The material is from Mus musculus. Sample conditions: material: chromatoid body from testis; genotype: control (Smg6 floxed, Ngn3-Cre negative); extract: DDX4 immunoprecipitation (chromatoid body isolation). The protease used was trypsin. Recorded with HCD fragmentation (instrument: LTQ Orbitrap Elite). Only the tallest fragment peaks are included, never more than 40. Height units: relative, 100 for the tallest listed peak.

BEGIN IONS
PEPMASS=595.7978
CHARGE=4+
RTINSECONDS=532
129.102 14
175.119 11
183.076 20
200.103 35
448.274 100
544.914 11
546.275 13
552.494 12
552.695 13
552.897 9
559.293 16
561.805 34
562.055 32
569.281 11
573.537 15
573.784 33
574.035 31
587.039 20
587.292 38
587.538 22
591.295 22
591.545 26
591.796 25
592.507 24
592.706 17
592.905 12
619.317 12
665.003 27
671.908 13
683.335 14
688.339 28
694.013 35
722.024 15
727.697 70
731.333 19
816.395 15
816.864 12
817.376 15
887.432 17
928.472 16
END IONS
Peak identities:
175.119,y1 +R
559.293,y4 +QQQ
688.339,y5 +E
816.395,y6 +Q
887.432,y7 +A
928.472,y16++
619.317,y16+++
665.003,y17+++ +H
694.013,y18+++ +S
727.697,y19+++ +T
200.103,b2 +AQ
683.335,b13++
183.076,b2-NH3
591.295,prec-H2O++++
591.545,prec-NH3++++
591.796,prec-NH3++++ 13C
Shortlist:
1) AQTSHANLRADAEKAQEQQQR - 99%
Chemical formula: C95H158N36O36